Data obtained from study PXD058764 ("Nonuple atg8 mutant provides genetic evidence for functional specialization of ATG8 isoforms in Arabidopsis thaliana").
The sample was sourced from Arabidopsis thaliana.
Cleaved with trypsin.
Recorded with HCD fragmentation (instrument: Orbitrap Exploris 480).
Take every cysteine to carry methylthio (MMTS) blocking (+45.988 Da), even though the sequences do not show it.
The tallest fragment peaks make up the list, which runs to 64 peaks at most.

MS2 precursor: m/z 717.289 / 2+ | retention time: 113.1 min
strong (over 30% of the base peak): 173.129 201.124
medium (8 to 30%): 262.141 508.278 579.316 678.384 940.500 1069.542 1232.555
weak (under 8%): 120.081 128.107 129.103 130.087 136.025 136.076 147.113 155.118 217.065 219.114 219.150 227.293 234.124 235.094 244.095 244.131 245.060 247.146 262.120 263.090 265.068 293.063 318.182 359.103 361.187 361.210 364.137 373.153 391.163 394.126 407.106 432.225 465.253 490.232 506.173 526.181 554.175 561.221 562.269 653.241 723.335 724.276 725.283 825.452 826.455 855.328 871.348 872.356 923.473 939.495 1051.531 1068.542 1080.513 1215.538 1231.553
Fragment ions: 129.103 y(1)-H2O, 130.087 y(1)-NH3, 136.076 Imm-Y, 147.113 y(1), 394.126 b(3), 723.335 y(6)
Potential peptides:
#1 YDDMWAGWCIK (prob. 0.90)
Molecular formula: C65H88N14O17S3
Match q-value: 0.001
Neutral mass: 1432.563 Da